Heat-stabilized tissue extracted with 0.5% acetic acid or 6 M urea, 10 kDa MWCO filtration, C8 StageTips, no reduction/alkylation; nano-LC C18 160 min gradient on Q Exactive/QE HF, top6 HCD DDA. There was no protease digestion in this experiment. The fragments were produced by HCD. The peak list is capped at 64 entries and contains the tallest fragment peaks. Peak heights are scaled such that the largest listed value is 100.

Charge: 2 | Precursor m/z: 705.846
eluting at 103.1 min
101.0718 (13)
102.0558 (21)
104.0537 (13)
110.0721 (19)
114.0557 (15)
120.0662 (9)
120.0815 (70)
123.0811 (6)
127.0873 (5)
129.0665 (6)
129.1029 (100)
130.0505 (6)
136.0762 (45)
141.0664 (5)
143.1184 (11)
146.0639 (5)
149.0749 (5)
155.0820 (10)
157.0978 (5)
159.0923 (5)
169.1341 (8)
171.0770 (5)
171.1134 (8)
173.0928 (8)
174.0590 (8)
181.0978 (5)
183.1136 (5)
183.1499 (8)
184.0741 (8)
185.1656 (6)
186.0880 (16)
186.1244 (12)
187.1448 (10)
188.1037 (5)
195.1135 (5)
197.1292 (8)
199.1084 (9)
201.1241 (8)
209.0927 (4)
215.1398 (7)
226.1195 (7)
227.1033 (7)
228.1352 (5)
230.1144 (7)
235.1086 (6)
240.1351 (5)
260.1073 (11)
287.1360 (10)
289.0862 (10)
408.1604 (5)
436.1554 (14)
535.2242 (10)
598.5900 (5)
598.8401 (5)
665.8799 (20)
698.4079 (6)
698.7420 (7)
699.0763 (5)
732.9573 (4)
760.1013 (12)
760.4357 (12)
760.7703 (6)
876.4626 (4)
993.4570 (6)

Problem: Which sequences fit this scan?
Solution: (ac)-MDFVMKQALGGAT
Chance of being right: 0.99
Also possible: n/a

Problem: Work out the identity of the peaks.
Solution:
y1	120.07
y9	876.46
b1	174.06
b2	289.09
b3	436.16
b4	535.22
b8	993.46
y1-H2O	102.06
y2-H2O	173.09
y3-H2O	230.11
y4-H2O	287.14
a1	146.06
a3	408.16
GGA internal	186.09
LGG internal	228.14
immonium Q	101.07
immonium M	104.05
immonium F	120.08

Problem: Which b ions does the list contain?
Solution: b1, b2, b3, b4 and b8.